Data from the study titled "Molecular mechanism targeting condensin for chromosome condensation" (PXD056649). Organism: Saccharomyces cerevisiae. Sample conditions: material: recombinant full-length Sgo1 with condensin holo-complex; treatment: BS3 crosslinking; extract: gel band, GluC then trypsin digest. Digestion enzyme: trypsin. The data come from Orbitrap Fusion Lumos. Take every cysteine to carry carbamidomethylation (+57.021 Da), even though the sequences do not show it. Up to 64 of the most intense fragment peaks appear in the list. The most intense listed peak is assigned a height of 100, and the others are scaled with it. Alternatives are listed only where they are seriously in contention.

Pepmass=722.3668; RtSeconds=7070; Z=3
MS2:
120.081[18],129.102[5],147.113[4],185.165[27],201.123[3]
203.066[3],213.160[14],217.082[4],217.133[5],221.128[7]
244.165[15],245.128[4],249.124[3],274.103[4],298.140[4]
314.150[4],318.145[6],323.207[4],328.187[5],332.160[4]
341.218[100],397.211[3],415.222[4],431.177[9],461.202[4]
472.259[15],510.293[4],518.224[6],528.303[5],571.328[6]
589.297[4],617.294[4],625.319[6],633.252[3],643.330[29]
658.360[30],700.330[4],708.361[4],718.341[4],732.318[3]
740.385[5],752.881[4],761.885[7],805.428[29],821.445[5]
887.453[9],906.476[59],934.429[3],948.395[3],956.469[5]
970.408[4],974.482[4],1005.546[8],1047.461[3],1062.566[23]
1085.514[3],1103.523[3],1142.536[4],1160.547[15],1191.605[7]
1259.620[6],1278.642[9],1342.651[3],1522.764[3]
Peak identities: y3 = 341.218, y8 = 906.476, y6 = 658.360, b6 = 643.330, y7 = 805.428, a2 = 185.165, y10 = 1062.566, imm. F = 120.081, y2 = 244.165, y4 = 472.259, b11 = 1160.547, b2 = 213.160, y12 = 1278.642, b8 = 887.453, internal-DSLD = 431.177, y9 = 1005.546, internal-TF-28 = 221.128, y14(2+) = 761.885, y11 = 1191.605, b12 = 1259.620, y5 = 571.328, b6-18 = 625.319, internal-PFSEG = 518.224, b3 = 328.187, b5 = 528.303, y1-18 = 129.102, b7 = 740.385, internal-PF-28 = 217.133, b9-18 = 956.469, internal-PFSEGV = 617.294, b4 = 415.222, b9 = 974.482, internal-PFS-18 = 314.150, internal-PF = 245.128, internal-SEG = 274.103, internal-PFSE = 461.202, y14-18(2+) = 752.881, b11-18 = 1142.536, y3-18 = 323.207, internal-PFS = 332.160, b5-18 = 510.293, internal-SE = 217.082, y1 = 147.113, b10 = 1103.523, b10-18 = 1085.514, internal-SL = 201.123, b4-18 = 397.211, y14 = 1522.764, internal-TF = 249.124, b13-18 = 1342.651, internal-DS = 203.066
Rank 1: LVDSLDPFSEGVTFSVMPPK
Match confidence: 0.99
Mods: none
Elemental formula: C99H153N21O31S
Calculated monoisotopic mass: 2164.0762 Da
Mass error: +1.1 ppm
Share of listed intensity explained: 92%
Backbone bonds with an ion: 18 of 19
Taxon: Saccharomyces cerevisiae
Precursor neutral mass: 2164.079 Da